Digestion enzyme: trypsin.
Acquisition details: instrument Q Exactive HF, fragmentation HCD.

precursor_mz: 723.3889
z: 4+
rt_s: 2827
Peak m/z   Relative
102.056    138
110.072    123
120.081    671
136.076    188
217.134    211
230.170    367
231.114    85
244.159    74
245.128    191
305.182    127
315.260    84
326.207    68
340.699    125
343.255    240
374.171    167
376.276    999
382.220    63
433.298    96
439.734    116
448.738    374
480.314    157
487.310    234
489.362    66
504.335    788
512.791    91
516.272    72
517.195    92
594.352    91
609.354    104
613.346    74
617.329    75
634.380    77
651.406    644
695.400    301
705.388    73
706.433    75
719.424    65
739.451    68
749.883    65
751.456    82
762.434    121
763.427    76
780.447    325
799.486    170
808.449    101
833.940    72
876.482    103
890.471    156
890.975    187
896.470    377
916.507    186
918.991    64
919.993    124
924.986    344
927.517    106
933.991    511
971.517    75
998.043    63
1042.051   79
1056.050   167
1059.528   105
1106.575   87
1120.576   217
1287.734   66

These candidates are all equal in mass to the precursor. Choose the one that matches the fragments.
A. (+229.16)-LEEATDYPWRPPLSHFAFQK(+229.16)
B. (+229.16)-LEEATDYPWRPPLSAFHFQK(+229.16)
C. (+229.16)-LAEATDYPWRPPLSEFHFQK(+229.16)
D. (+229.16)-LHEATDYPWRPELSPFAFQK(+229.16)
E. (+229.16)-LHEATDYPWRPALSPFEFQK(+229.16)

Answer: E
For the b and y ions, the match counts are 6 for A, 6 for B, 6 for C, 16 for D and 23 for E.

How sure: near certain
Peak annotations:
mz,ion
102.056,imm(E)
110.072,imm(H)
120.081,imm(F)
136.076,imm(Y)
217.134,int PF-CO
230.170,cleaved tag
244.159,y2-NH3^2
245.128,int PF
305.182,b3^2
315.260,a1
326.207,y3^2
340.699,b4^2
343.255,b1
374.171,int PFE
376.276,y1
382.220,b5-H2O^2
439.734,b6-H2O^2
448.738,b6^2
480.314,b2
487.310,y2-NH3
504.335,y2
512.791,y6^2
609.354,b3
634.380,y3-NH3
651.406,y3
749.883,b10^2
762.434,y4-H2O
763.427,b5-H2O
780.447,y4
833.940,b12^2
890.471,b13^2
890.975,b13^2 13C
896.470,b6
916.507,y13^2
924.986,b14-H2O^2
927.517,y5
933.991,b14^2
998.043,y14^2
1056.050,b16^2
1059.528,b7
1120.576,b17^2